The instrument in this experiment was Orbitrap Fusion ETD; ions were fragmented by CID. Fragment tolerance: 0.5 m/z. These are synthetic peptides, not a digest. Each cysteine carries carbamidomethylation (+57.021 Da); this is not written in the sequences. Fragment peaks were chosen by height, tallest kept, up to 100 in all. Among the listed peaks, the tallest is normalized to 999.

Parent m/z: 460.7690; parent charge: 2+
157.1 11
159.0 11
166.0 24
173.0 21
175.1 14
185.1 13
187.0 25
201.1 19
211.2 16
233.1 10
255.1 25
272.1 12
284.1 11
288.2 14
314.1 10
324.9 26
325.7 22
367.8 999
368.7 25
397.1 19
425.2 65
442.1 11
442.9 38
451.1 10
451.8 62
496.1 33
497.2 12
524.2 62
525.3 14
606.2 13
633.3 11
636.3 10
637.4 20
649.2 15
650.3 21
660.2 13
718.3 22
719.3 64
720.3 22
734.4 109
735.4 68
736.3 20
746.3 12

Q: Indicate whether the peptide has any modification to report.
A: The answer is no.

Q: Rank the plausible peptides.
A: GEPLVHIR (confident, 99%)

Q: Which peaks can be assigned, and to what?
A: b2 at 187.0 | y6++ at 367.8 | y3 at 425.2 | p-H2O++ at 451.8 | b5 at 496.1 | b5 isotope at 497.2 | y4 at 524.2 | y4 isotope at 525.3 | a7 at 718.3 | y6 at 734.4 | y6 isotope at 735.4